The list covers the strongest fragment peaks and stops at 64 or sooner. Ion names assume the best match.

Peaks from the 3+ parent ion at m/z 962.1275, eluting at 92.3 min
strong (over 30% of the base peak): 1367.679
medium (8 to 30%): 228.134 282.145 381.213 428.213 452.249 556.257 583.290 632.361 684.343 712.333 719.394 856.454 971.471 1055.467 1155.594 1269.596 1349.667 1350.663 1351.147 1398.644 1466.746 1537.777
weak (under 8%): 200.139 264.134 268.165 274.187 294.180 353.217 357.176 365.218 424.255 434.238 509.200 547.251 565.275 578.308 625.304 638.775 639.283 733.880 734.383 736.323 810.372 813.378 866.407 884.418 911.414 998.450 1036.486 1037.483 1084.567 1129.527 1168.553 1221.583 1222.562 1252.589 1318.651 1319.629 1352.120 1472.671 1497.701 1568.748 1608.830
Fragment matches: 632.361 is y6; 719.394 is y7; 856.454 is y8; 971.471 is y9; 1084.567 is y10; 1155.594 is y11; 578.308 is y11++; 1367.679 is y13; 684.343 is y13++; 1466.746 is y14; 733.880 is y14++; 1537.777 is y15; 1608.830 is y16; 1036.486 is y21++; 1252.589 is y25++; 1350.663 is y27++; 282.145 is b3; 381.213 is b4; 452.249 is b5; 583.290 is b6; 712.333 is b7; 813.378 is b8; 884.418 is b9; 1129.527 is b12; 1349.667 is y13-H2O; 1318.651 is y27-CH4SO++; 264.134 is b3-H2O; 434.238 is b5-H2O; 565.275 is b6-H2O; 866.407 is b9-H2O; 353.217 is a4; 424.255 is a5; 268.165 is int. PVA; 294.180 is int. PPV; 365.218 is int. PPVA; 625.304 is int. PPVAME; 734.383 is y14++ M+1
ID: SPPVAMETASTGM[+15.9949]AAVPDALDHSPSSTLK 0.99
Formula: C121H198N32O45S2
Calculated monoisotopic mass: 2883.3630 Da
Mass error: -0.8 ppm
Backbone bonds with an ion: 19 of 28
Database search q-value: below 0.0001
Protein: Reticulon-1 (Rtn1, Q8K0T0)
Location: 70-98
Taxon: Mus musculus
Measured neutral mass: 2883.361 Da
Likely co-fragmented peptide: NLEAVETLGSTSTIC[+57.0215]SDK (2+, m/z 962.96): 228.134 is b2; 357.176 is b3; 428.213 is b4; 509.200 is y4; 911.414 is y8; 998.450 is y9; 1055.467 is y10; 1168.553 is y11; 1269.596 is y12; 1398.644 is y13; 1497.701 is y14; 1568.748 is y15

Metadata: Source organism: Mus musculus. Sample details: material: whole brain; genotype: wild type (Grb2 fl/fl control). Proteins were digested with trypsin. Instrument: Q Exactive Plus; fragmentation: HCD.